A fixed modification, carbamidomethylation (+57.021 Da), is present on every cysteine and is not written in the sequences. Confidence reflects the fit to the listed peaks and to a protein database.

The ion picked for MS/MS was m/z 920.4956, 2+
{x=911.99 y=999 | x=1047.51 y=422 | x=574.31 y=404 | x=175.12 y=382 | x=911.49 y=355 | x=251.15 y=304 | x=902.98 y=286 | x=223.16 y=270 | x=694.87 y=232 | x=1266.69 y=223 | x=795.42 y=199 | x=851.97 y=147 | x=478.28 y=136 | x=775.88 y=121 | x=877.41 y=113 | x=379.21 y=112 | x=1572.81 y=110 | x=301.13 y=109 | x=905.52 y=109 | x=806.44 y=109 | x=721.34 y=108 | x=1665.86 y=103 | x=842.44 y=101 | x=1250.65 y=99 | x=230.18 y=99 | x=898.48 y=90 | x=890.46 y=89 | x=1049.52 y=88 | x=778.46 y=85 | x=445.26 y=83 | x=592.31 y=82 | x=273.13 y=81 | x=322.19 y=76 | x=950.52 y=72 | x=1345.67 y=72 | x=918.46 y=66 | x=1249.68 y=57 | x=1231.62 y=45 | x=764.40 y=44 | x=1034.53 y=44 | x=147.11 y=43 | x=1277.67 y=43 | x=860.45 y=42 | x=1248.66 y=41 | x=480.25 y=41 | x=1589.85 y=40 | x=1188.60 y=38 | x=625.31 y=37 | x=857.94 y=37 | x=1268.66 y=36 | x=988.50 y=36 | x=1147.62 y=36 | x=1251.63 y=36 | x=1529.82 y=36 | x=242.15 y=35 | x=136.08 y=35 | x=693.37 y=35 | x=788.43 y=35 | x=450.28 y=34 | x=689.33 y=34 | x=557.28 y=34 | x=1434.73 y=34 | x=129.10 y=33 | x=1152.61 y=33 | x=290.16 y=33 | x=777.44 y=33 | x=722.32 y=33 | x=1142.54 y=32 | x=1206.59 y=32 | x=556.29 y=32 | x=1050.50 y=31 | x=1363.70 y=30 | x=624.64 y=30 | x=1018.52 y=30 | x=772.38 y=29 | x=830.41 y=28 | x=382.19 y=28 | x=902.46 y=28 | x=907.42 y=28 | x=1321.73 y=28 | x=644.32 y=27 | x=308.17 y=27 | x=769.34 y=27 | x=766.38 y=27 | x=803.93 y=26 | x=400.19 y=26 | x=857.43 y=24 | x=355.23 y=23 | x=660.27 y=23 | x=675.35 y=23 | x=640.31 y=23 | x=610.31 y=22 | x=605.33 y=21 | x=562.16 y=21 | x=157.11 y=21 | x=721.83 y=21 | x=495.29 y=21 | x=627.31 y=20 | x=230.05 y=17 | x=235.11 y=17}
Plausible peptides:
1. HLGAVNTIVFVDENRR, confident, 99%
Calculated mass: 1838.9751 Da | Mass error: +0.8 ppm | Share of listed intensity explained: 57% | Organism: Homo sapiens | Neutral mass: 1838.977 Da
Assignments: 911.99 p-NH3++, 574.31 y4+, 175.12 y1+, 911.49 p-H2O++, 251.15 b2+, 223.16 a2+, 1266.69 b12+, 795.42 y14++, 851.97 y15++, 478.28 b5+, 379.21 b4+, 1572.81 y14-NH3+, 905.52 b9+, 806.44 b8+, 1665.86 b15+, 778.46 a8+, 445.26 y3+, 592.31 b6+, 1345.67 y11-NH3+, 1231.62 y10-NH3+, 1034.53 y8+, 1248.66 y10+, 1589.85 y14+, 1147.62 y9+, 242.15 LGA internal, 693.37 b7+, 788.43 b8-H2O+, 450.28 a5+, 689.33 y5+, 557.28 y4-NH3+, 290.16 b3-H2O+, 556.29 y4-H2O+, 308.17 b3+, 400.19 ENR internal, 675.35 b7-H2O+, 157.11 y1-H2O+

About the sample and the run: Sample from Homo sapiens. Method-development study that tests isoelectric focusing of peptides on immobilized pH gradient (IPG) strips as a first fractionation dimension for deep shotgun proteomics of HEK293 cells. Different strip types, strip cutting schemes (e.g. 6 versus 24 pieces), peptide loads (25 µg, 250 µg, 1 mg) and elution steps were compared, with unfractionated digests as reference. Sample conditions: run type: fraction series; strain: HEK293; material: cells; fraction: 11. Proteolysis: trypsin. The experiment used HCD for fragmentation.